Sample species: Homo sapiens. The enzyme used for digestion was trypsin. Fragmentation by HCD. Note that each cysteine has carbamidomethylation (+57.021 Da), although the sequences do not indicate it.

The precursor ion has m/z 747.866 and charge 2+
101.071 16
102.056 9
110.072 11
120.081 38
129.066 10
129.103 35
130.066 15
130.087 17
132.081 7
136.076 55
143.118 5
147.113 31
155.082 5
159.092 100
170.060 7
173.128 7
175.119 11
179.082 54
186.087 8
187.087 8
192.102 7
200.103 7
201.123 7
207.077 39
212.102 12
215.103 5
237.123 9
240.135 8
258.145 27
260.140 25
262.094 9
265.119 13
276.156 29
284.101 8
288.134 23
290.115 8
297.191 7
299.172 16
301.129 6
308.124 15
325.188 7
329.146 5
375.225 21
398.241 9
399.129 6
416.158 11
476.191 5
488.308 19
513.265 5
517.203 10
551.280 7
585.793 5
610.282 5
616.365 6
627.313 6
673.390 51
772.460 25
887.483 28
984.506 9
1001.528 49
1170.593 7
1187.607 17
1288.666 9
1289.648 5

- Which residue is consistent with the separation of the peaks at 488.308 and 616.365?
  It works out to 128.057, which fits glutamine (Q) (residue mass 128.059).

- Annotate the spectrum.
  147.113 y1; 276.156 y2; 375.225 y3; 488.308 y4; 616.365 y5; 673.390 y6; 772.460 y7; 887.483 y8; 1001.528 y9; 1187.607 y10; 1288.666 y11; 207.077 b1; 308.124 b2; 129.103 y1-H2O; 130.087 y1-NH3; 258.145 y2-H2O; 984.506 y9-NH3; 585.793 y10-NH3²⁺; 290.115 b2-H2O; 476.191 b3-H2O; 179.082 a1; 186.087 int. GQ; 215.103 int. DV; 260.140 int. TW-CO; 288.134 int. TW; 299.172 int. GQL; 301.129 int. WN; 329.146 int. NDV; 398.241 int. VGQL; 416.158 int. WND; 517.203 int. TWND; 101.071 imm Q; 102.056 imm E; 136.076 imm Y; 159.092 imm W

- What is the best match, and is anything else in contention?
  [Carbamyl]-YTWNDVGQLVEK
P(correct): 99%

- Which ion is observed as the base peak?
  Peak at m/z 159.092, assigned imm W: the immonium ion of tryptophan.

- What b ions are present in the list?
  b1 and b2.

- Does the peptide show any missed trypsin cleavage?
  The peptide contains none.